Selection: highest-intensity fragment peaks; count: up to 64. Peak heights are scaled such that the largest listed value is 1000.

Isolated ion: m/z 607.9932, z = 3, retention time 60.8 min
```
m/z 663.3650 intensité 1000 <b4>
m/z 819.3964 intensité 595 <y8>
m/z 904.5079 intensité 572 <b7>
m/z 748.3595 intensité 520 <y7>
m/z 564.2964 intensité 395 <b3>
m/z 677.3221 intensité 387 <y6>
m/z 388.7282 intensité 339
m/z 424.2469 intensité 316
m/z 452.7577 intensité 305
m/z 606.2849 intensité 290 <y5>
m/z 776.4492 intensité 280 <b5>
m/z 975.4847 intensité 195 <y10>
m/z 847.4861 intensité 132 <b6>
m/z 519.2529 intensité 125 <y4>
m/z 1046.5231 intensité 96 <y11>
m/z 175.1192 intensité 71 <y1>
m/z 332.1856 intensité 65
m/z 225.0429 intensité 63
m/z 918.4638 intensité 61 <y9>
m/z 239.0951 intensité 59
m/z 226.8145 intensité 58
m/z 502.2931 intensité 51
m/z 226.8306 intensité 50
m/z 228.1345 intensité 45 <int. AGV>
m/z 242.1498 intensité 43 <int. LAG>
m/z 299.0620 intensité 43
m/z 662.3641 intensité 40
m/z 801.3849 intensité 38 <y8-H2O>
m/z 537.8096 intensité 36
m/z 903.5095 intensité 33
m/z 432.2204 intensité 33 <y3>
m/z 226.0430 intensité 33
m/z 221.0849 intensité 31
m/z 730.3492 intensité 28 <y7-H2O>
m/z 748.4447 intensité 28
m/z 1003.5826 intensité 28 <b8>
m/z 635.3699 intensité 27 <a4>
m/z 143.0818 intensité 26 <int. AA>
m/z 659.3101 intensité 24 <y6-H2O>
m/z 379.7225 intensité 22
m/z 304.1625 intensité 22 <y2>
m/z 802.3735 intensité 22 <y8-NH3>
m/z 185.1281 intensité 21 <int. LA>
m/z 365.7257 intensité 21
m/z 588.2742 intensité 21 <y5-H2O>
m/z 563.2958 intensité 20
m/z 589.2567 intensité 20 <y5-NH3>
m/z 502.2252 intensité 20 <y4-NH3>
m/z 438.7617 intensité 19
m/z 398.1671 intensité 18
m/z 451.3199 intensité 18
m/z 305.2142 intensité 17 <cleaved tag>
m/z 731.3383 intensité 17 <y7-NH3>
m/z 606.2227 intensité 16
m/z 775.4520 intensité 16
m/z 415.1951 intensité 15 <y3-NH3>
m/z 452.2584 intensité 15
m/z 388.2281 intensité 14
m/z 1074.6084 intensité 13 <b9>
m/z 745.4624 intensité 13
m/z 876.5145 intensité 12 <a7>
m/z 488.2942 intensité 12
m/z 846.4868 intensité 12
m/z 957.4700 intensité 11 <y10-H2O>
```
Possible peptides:
* (tmtpro)-SGDVLAGVAAASSQER	almost certain
Modifications: a TMTpro tag on the N-terminus; Elemental formula: C69[13C]7H129N21[15N]2O28; Calculated monoisotopic mass: 1820.9553 Da; Intensity explained: 75%; Bond coverage: 13 of 15; Precursor neutral mass: 1820.958 Da; Order not fixed by the main ion series: S1-D3

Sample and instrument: Digested with trypsin. MS used: Orbitrap Fusion Lumos.